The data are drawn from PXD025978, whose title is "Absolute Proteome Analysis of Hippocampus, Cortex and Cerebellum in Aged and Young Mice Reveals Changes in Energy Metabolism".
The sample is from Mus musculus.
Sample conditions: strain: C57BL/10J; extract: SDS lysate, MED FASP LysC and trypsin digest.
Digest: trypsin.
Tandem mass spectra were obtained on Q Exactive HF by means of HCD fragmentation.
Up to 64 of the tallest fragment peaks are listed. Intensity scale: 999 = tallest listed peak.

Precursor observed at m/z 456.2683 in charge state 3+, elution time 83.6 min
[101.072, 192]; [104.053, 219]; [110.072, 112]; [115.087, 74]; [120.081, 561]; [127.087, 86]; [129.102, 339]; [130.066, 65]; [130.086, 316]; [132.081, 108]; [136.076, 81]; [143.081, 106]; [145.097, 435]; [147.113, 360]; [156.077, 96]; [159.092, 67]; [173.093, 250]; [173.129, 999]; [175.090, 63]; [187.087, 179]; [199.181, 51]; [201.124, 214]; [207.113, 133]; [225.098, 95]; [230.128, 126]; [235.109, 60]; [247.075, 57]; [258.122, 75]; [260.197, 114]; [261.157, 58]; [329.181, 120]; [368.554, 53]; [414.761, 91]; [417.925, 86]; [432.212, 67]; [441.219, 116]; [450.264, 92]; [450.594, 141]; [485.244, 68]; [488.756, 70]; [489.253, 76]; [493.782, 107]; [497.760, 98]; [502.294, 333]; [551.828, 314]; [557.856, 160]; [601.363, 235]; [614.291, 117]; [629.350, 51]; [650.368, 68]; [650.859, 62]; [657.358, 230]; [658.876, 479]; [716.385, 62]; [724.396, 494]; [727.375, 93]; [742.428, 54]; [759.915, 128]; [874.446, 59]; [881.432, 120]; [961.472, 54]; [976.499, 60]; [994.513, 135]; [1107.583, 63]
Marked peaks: [(147.113, "y1"), (129.102, "y1-18"), (130.086, "y1-17"), (104.053, "immonium M"), (557.856, "y9^2"), (450.594, "precursor-17^3"), (994.513, "b8"), (881.432, "b7"), (441.219, "b7^2"), (260.197, "y2"), (110.072, "immonium H"), (497.760, "b8^2"), (225.098, "a2"), (450.264, "precursor-18^3"), (417.925, "y10^3"), (489.253, "b8-17^2"), (488.756, "b8-18^2"), (432.212, "b7-18^2"), (976.499, "b8-18")]
Hits:
* N(deam)HIRVMELLLK - near certain
Error: +2.1 ppm | Explained intensity: 27% | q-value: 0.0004 | Order taken from the database: I3-E7